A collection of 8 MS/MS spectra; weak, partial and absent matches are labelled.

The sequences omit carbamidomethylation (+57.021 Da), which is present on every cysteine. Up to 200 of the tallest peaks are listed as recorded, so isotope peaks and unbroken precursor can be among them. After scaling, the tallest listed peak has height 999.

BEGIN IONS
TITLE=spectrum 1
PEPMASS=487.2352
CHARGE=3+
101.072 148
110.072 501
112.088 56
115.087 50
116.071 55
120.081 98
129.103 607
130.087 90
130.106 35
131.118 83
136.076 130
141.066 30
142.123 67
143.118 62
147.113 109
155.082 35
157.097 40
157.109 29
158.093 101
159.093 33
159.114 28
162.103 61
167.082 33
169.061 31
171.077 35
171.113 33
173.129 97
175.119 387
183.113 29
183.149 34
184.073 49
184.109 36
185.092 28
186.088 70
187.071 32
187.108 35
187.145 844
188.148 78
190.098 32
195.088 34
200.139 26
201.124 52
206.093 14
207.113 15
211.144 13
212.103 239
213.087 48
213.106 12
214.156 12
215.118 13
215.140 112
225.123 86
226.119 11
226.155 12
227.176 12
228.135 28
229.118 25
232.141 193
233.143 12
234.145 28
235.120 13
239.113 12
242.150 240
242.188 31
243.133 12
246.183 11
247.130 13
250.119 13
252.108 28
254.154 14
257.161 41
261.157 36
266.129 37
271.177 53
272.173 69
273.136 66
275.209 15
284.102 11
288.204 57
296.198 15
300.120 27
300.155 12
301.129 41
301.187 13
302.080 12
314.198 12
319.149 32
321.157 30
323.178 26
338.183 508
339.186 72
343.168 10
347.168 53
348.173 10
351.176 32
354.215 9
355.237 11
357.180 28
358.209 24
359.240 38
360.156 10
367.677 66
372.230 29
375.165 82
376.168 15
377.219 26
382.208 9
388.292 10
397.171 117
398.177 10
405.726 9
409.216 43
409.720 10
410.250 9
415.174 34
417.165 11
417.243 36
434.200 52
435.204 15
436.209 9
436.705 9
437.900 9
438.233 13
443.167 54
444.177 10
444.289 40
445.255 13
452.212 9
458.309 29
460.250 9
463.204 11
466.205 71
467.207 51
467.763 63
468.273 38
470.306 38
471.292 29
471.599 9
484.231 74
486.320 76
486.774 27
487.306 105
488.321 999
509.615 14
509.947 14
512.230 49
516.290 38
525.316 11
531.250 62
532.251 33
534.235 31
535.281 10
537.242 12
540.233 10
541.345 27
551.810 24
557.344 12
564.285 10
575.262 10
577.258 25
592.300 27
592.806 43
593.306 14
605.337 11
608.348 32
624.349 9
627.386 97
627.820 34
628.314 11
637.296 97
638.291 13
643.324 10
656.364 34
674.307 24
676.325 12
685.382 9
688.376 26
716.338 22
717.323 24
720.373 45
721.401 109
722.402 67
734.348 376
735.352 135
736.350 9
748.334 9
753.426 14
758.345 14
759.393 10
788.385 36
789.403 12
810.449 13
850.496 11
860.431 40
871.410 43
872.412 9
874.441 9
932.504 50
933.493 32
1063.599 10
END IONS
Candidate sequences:
#1 TIPNYHPPSDYR, 0.80
Matched peaks: 175.119: y1 +R, 338.183: y2 +Y, 637.296: y5 +PSD, 319.149: y5²⁺, 734.348: y6 +P, 367.677: y6²⁺, 871.410: y7 +H, 215.140: b2 +TI, 157.109: y1-H2O, 158.093: y1-NH3, 321.157: y2-NH3, 716.338: y6-H2O, 717.323: y6-NH3, 187.145: a2, 300.120: internal PSD, 375.165: internal PNY, 397.171: internal PPSD, 415.174: internal NYH, 512.230: internal PNYH, 110.072: imm(H), 112.088: imm(R-NH3), 136.076: imm(Y), 188.148: a2 13C, 339.186: y2 13C, 376.168: internal PNY 13C, 398.177: internal PPSD 13C, 735.352: y6 13C, 736.350: y6 13C2, 872.412: y7 13C

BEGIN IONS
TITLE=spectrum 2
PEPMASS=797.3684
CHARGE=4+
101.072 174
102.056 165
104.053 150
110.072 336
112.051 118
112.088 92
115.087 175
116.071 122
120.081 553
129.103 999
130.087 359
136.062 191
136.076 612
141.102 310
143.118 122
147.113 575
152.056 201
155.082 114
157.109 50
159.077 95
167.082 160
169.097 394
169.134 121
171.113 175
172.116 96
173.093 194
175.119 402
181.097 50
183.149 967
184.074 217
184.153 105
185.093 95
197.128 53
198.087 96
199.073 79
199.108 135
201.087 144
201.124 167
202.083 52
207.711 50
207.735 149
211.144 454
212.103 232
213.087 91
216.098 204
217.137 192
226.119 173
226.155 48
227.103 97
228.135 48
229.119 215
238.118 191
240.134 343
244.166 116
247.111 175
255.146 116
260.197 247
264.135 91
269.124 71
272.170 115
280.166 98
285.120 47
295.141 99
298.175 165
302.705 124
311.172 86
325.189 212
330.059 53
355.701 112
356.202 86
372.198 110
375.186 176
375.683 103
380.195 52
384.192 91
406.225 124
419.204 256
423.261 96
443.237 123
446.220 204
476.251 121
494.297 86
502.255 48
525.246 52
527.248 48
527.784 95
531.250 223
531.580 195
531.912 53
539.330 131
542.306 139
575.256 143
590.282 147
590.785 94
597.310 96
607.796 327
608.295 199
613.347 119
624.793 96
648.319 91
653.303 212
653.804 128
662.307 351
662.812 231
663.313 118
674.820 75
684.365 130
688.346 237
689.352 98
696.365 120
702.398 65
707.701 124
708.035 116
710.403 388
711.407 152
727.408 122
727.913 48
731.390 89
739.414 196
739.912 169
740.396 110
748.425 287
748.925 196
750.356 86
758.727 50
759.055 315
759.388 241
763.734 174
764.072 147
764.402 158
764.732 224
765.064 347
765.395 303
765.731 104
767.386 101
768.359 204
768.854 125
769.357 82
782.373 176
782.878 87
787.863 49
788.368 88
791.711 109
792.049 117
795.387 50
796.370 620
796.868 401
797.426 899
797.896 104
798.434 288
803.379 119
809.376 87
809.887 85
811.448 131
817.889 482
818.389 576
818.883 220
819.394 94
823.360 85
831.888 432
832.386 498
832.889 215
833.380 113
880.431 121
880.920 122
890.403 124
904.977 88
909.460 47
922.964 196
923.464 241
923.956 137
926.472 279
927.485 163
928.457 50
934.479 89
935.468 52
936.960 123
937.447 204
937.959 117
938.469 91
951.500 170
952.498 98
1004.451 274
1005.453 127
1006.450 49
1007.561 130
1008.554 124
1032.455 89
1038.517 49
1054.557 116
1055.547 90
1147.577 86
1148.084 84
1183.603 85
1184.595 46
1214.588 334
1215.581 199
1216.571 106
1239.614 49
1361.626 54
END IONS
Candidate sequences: no peptide assigned

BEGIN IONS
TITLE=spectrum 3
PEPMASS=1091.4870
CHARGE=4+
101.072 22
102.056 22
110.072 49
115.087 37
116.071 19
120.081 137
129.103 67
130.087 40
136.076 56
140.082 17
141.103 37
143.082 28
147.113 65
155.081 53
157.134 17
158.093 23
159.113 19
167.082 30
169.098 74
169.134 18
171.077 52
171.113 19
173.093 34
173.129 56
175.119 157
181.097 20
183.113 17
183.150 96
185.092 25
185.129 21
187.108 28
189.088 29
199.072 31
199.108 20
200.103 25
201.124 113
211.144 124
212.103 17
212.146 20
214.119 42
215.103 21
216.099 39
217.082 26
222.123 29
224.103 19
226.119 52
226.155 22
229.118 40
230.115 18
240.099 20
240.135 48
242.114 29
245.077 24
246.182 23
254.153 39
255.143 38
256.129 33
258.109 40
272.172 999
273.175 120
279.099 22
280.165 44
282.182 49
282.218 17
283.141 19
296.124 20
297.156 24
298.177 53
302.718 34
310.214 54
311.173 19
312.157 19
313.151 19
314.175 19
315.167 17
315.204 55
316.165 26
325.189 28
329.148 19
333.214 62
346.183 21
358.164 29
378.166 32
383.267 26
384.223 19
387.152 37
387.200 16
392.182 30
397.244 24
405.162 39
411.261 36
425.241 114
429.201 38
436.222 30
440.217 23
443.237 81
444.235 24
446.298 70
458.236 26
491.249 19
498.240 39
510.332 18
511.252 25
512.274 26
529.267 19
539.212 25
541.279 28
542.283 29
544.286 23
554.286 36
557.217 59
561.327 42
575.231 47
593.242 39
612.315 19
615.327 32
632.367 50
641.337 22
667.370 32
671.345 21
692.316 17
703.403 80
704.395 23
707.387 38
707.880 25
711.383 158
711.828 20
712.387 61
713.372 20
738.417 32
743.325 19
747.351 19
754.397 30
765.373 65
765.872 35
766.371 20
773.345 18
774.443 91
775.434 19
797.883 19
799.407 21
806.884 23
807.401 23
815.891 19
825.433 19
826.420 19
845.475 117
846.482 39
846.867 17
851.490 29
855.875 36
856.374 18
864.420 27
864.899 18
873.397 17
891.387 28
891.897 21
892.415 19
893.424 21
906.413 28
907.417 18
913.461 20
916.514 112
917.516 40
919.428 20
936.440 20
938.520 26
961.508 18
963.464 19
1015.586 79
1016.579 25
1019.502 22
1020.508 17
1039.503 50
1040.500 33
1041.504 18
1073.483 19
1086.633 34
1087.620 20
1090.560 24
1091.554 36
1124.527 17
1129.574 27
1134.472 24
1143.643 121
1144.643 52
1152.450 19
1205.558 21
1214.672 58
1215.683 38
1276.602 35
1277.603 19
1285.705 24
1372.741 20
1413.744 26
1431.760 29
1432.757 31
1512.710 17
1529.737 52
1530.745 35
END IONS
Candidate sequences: unknown

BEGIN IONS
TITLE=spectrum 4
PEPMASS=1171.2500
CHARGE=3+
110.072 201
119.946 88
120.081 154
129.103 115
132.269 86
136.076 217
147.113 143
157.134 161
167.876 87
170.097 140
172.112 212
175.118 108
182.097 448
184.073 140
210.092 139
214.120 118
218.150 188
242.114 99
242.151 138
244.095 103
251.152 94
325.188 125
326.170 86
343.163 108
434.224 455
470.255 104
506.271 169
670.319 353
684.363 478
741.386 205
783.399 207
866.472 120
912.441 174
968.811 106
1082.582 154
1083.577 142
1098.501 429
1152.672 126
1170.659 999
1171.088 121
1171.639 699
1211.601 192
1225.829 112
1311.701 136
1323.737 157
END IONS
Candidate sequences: not identified

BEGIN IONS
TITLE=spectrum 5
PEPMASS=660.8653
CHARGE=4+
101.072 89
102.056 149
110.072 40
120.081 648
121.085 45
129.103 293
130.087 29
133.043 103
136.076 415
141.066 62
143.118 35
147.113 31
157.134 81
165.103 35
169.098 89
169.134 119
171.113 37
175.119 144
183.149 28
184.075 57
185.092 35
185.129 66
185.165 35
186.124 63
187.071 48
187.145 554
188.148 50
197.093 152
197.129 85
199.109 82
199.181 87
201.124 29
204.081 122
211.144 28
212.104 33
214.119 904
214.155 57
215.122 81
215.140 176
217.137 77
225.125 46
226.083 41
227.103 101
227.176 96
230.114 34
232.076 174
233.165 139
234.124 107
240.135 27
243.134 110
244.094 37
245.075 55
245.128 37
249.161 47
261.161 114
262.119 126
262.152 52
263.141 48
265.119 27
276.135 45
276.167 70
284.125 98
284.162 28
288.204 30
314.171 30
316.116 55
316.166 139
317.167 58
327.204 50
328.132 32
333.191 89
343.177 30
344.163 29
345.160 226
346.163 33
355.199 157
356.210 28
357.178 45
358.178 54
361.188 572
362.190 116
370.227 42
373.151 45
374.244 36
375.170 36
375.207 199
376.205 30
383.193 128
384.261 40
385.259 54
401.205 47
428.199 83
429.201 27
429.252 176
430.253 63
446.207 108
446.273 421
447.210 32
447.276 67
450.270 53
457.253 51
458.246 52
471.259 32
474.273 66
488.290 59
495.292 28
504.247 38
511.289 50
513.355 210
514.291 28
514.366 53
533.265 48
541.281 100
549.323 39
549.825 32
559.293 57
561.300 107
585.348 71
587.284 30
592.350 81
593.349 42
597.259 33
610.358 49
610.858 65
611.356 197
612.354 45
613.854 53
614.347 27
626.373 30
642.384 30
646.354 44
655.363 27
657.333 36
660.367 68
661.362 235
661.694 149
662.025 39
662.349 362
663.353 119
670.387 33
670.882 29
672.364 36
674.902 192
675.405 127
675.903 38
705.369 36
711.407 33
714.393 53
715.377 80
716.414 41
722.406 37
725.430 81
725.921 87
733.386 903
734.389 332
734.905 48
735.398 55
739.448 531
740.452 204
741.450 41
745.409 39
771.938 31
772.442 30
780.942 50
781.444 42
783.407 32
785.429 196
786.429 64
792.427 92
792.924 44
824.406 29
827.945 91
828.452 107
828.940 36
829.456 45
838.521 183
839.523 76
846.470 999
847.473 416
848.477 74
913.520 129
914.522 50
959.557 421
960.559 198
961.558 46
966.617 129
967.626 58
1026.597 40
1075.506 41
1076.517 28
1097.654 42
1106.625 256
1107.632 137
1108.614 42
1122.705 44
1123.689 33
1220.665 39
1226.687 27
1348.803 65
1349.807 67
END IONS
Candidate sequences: unidentified

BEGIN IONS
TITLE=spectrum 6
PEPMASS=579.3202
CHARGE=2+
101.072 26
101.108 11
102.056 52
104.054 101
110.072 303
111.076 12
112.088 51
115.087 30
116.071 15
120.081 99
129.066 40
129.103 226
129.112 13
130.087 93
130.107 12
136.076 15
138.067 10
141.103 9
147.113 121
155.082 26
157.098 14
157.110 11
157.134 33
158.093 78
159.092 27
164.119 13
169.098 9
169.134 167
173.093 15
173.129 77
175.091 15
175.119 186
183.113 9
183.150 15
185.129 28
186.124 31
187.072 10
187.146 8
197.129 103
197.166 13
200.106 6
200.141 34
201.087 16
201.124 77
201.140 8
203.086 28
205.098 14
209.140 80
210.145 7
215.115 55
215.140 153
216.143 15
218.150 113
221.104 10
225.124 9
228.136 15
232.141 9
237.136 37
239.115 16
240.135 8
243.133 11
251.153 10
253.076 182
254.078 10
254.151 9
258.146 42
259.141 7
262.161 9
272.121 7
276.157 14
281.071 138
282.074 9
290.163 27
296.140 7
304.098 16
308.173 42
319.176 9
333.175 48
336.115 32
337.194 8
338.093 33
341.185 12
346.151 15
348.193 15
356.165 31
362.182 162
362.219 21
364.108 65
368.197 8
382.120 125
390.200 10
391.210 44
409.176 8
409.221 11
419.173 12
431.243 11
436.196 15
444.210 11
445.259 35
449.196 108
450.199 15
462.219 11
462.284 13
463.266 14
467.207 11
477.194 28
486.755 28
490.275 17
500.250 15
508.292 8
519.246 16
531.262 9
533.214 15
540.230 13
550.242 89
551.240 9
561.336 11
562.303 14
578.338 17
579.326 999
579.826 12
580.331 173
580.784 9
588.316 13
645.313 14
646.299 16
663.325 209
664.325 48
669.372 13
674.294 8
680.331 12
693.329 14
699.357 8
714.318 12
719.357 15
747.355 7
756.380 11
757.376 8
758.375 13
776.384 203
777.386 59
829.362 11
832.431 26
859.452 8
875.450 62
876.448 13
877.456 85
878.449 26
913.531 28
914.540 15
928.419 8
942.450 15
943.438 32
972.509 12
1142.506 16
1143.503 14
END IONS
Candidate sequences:
#1 LAPVGSLGEGEK at M+1, 0.90
Modified residues: none | Calculated monoisotopic mass: 1155.6136 Da
Matched peaks: 147.113: y1 +K, 276.157: y2 +E, 333.175: y3 +G, 462.219: y4 +E, 519.246: y5 +G, 719.357: y7 +SL, 776.384: y8 +G, 875.450: y9 +V, 972.509: y10 +P, 486.755: y10²⁺, 185.129: b2 +LA, 129.103: y1-H2O, 130.087: y1-NH3, 258.146: y2-H2O, 444.210: y4-H2O, 758.375: y8-H2O, 157.134: a2, 101.108: imm(K), 102.056: imm(E), 130.107: y1-H2O 13C, 777.386: y8 13C, 876.448: y9 13C

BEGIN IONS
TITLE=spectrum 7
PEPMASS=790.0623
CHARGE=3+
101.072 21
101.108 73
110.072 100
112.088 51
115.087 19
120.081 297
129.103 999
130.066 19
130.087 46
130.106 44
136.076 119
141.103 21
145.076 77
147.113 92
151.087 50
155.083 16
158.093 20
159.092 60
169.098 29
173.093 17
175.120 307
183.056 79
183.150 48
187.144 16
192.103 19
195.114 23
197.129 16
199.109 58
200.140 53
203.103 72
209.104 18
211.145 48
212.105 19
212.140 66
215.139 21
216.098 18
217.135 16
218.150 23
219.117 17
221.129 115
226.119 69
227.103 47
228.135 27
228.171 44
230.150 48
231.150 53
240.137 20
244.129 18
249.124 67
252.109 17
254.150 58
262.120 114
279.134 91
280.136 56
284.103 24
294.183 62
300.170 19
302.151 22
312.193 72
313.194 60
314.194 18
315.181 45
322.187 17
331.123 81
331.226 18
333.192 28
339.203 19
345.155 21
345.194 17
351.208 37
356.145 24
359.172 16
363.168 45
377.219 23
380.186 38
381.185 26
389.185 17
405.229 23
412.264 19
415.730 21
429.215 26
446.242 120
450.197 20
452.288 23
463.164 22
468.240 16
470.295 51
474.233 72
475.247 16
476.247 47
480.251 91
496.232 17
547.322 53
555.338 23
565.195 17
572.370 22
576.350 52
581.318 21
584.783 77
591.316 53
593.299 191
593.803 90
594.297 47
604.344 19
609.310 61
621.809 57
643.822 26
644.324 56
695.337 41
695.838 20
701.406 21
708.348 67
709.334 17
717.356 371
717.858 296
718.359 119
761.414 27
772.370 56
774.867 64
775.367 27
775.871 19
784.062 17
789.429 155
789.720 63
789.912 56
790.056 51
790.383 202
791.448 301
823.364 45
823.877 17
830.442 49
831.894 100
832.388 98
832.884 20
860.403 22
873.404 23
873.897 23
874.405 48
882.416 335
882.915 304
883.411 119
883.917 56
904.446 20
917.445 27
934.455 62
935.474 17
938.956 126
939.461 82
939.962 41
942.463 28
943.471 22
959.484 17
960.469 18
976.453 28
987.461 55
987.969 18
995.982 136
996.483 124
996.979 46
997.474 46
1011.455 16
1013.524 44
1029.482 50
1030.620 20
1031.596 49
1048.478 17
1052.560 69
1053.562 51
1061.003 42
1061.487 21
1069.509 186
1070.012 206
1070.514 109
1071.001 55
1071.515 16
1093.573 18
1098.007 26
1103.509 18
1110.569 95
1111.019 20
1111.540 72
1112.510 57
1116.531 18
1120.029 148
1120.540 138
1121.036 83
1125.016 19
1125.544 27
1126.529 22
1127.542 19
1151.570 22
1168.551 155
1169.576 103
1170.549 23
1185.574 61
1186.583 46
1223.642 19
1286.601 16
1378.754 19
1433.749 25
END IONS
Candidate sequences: no peptide assigned

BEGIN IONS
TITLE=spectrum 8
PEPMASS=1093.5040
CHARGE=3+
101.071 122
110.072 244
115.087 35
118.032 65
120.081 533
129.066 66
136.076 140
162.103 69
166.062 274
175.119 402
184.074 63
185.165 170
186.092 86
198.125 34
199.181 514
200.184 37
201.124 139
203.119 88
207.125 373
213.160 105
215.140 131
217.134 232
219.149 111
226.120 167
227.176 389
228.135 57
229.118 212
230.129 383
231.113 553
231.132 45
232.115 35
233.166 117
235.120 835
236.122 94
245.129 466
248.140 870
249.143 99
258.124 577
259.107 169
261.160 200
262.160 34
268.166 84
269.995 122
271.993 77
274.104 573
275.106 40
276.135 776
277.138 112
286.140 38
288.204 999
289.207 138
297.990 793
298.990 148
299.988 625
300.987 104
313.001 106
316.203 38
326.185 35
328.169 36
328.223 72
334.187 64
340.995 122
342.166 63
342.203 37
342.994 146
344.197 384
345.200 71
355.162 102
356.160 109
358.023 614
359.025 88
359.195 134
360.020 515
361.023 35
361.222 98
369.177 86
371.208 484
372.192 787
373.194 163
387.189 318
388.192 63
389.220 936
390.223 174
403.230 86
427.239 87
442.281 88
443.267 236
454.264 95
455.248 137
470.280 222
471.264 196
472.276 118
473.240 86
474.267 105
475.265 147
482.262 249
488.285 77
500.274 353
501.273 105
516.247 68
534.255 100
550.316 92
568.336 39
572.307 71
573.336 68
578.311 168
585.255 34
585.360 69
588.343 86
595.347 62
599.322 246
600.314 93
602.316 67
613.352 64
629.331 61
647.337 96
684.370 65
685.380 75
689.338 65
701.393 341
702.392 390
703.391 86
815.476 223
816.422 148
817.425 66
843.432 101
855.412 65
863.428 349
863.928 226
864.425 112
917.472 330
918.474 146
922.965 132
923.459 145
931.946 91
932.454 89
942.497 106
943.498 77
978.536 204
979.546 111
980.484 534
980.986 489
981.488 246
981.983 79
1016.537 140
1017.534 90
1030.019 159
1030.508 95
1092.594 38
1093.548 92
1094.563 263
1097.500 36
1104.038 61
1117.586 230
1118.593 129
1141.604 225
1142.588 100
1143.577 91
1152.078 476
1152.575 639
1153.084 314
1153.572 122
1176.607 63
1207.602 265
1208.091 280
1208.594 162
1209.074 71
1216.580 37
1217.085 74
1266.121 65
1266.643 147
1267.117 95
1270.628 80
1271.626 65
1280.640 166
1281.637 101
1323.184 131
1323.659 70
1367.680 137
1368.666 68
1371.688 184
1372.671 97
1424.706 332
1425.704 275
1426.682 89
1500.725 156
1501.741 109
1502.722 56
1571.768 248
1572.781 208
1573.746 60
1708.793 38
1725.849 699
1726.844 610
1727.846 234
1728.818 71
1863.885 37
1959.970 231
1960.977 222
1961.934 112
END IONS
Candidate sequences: unassigned

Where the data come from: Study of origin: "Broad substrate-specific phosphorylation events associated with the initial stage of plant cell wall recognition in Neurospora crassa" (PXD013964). The sample originates from Neurospora crassa. The protease used was trypsin. Instrument used: Q Exactive.